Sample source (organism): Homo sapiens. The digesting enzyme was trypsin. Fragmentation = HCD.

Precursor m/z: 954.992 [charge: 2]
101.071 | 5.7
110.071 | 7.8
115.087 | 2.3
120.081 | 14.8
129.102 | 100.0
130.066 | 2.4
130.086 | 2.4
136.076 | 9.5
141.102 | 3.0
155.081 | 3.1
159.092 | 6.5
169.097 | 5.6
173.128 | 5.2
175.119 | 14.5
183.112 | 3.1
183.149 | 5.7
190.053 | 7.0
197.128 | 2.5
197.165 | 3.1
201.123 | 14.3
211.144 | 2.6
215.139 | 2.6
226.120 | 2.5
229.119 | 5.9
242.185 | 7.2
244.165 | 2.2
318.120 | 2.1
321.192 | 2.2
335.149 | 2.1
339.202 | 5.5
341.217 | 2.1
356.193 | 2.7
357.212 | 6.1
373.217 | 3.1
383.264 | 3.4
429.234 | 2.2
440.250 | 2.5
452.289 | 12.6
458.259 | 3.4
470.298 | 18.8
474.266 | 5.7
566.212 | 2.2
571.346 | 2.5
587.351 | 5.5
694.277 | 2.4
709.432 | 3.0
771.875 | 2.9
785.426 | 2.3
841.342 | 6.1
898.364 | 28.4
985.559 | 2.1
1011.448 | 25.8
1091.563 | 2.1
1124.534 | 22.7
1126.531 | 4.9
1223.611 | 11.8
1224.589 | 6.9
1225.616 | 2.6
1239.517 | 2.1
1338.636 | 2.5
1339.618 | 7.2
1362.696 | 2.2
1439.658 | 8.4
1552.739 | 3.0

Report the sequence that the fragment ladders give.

Charge 2+ and m/z 954.992 put the neutral mass of the precursor at 1907.969 Da.

y series | from C-terminus | start H2O + H+ (19.018):
y1 175.119: +156.101 = R
y2 335.149: +160.030 = C(+57.02)
y4 566.212: +231.063 = perhaps A + C(+57.02) (order unknown)
y5 694.277: +128.065 = Q
y6 841.342: +147.065 = F
y7 898.364: +57.022 = G
y8 1011.448: +113.084 = L/I
y9 1124.534: +113.086 = L/I
y10 1223.611: +99.077 = V
y11 1338.636: +115.025 = D
From the final y ion to the full peptide (MH+): 570.34 = a gap, not read here

b-ion series, N-terminus onward, starting at 1.007 (a proton):
b2 229.119: +228.112 = perhaps D + L/I, or E + V, or M + P (order unknown)
b3 357.212: +128.093 = K
b4 470.298: +113.086 = L/I
b5 571.346: +101.048 = T
b7 785.426: +214.080 = perhaps D + V (order unknown)

Putting the steps together: (228.112 Da)KLTDVLLGFQ(231.063 Da)C[+57.0215]R. This is not a full sequence. Read L as L or I.

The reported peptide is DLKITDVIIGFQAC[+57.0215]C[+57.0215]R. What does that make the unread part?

228.112: DL, 228.111 by calculation
231.063: AC[+57.0215], 231.068 by calculation
The peptide's calculated mass is 1907.960 Da.

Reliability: 99%
Matched peaks: 175.12 [y1]; 335.15 [y2]; 566.21 [y4]; 694.28 [y5]; 841.34 [y6]; 898.36 [y7]; 1011.45 [y8]; 1124.53 [y9]; 1223.61 [y10]; 1338.64 [y11]; 1439.66 [y12]; 1552.74 [y13]; 229.12 [b2]; 357.21 [b3]; 470.30 [b4]; 571.35 [b5]; 785.43 [b7]; 318.12 [y2-NH3]; 339.20 [b3-H2O]; 452.29 [b4-H2O]; 201.12 [a2]; 197.13 [internal IT-H2O]; 215.14 [internal IT]; 242.19 [internal LK]; 383.26 [internal VIIG]; 429.23 [internal ITDV]; 458.26 [internal KITD]; 101.07 [imm Q]; 120.08 [imm F]